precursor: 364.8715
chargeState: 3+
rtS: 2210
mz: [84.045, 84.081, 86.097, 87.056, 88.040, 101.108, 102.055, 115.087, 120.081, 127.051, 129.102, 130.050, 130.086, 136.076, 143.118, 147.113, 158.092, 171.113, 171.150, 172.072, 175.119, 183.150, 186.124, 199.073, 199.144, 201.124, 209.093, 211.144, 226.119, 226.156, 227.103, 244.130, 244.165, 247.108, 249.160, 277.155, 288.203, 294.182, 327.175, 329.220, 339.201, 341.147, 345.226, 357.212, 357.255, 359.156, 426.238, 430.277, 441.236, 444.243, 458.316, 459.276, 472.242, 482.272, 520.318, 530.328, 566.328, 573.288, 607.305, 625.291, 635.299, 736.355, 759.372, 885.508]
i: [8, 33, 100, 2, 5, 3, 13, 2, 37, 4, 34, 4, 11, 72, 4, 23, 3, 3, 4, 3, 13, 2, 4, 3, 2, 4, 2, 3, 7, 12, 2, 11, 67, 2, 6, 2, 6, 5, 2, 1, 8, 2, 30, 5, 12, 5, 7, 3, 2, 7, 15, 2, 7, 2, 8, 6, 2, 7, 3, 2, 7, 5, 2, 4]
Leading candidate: DKLSEYLPK [fairly high, 90%]
PTMs: none; Chemical formula: C50H81N11O16; Calculated mass: 1091.5863 Da; Matched intensity: 71%; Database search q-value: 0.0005; From protein: Enoyl reductase (ER) domain-containing protein (SMACR_06578, A0A8S8ZW39); Residues: 315-323; Taxon: Sordaria macrospora; Observed mass: 1091.593 Da
Assigned peaks:
- 147.113: y1
- 244.165: y2
- 357.255: y3
- 520.318: y4
- 244.130: b2
- 357.212: b3
- 444.243: b4
- 573.288: b5
- 736.355: b6
- 129.102: y1-H2O
- 130.086: y1-NH3
- 226.156: y2-H2O
- 226.119: b2-H2O
- 227.103: b2-NH3
- 339.201: b3-H2O
- 426.238: b4-H2O
- 88.040: a1
- 329.220: a3
- 183.150: int(LP-CO)
- 201.124: int(LS)
- 211.144: int(LP)
- 249.160: int(YL-CO)
- 277.155: int(YL)
- 84.045: immonium E-H2O
- 84.081: immonium K-NH3
- 86.097: immonium L/I
- 101.108: immonium K
- 102.055: immonium E
- 136.076: immonium Y

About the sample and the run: This one is from Sordaria macrospora. Recorded for this sample: strain: R19027 (wild type); genotype: wild type; genome: PRJNA391581; material: mycelium; time: 7 days; medium: BMM liquid medium; method: trypsin digestion, pH 8. Proteolysis was carried out with trypsin.